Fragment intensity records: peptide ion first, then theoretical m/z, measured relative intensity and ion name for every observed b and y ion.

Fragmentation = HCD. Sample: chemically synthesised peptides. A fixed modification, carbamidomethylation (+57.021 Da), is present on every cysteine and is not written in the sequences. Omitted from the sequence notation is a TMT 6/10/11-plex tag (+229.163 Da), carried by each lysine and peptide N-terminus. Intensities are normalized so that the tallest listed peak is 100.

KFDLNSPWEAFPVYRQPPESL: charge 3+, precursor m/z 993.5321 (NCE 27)
219.134	3	y2
425.265	30	b3 2+
445.229	3	y4
481.807	3	b4 2+
538.829	10	b5 2+
542.282	35	y5
582.345	31	b6 2+
587.428	1	b1
593.317	19	y10 2+
630.871	6	b7 2+
666.851	7	y11 2+
670.341	2	y6
723.911	19	b8 2+
788.432	56	b9 2+
823.951	100	b10 2+
826.442	7	y7
849.523	3	b3
897.485	83	b11 2+
908.457	7	y15 2+
946.011	2	b12 2+
951.973	2	y16 2+
962.608	1	b4
989.505	8	y8
995.546	5	b13 2+
1076.651	4	b5
1077.077	2	b14 2+
1088.573	3	y9
1155.128	5	b15 2+
1163.682	8	b6
1185.626	52	y10
1219.157	13	b16 2+
1332.695	9	y11
1403.732	7	y12
1532.774	2	y13

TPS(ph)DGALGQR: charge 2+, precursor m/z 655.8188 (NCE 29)
175.119	27	y1
303.178	5	y2
331.218	97	b1
360.199	12	y3
473.283	9	y4
490.714	4	y9 2+
544.320	7	y5
601.342	100	y6
710.296	23	b4
716.369	23	y7
838.355	7	b6
951.439	3	b7
980.420	10	y9
1136.519	4	b9

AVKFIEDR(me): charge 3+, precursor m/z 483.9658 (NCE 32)
189.135	71	y1
301.207	5	b1
304.162	14	y2
379.270	6	b3 2+
400.276	3	b2
433.204	1	y3
452.805	10	b4 2+
509.347	10	b5 2+
525.811	4	y6 2+
546.288	2	y4
573.868	28	b6 2+
575.345	7	y7 2+
631.381	100	b7 2+
693.357	3	y5

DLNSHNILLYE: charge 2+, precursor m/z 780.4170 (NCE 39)
311.124	3	y2
345.197	6	b1
398.711	37	b5 2+
455.733	100	b6 2+
458.281	2	b2
512.275	13	b7 2+
568.817	2	b8 2+
572.324	5	b3
659.356	12	b4
796.415	2	b5
910.458	1	b6

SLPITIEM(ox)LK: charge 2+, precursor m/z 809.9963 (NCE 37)
317.202	95	b1
376.276	36	y1
430.286	100	b2
489.360	19	y2
527.339	8	b3
595.357	1	y8 2+
636.395	5	y3
640.423	21	b4
741.471	22	b5
765.438	6	y4
854.555	11	b6
878.522	3	y5
979.570	5	y6
983.597	15	b7
1130.633	1	b8
1189.706	9	y8

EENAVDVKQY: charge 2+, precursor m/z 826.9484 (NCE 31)
359.213	25	b1
488.255	21	b2
602.298	26	b3
667.398	33	y3
672.382	47	b8 2+
673.335	26	b4
736.411	57	b9 2+
766.466	76	y4
772.404	28	b5
881.493	38	y5
887.431	100	b6
980.561	16	y6
986.499	25	b7
1051.599	19	y7
1165.641	14	y8
1294.684	13	y9

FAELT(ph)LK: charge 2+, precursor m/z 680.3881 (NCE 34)
376.276	100	y1
377.239	31	b1
448.276	20	b2
489.360	56	y2
577.318	28	b3
690.402	21	b4
983.538	4	y6

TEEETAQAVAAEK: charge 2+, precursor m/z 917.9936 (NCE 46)
331.218	69	b1
376.276	76	y1
460.260	100	b2
505.318	31	y2
576.355	29	y3
589.303	93	b3
647.393	31	y4
718.346	98	b4
746.461	10	y5
817.498	7	y6
819.393	71	b5
890.430	47	b6
945.557	2	y7
1016.594	2	y8
1018.489	48	b7
1089.526	17	b8
1188.595	4	b9
1259.632	1	b10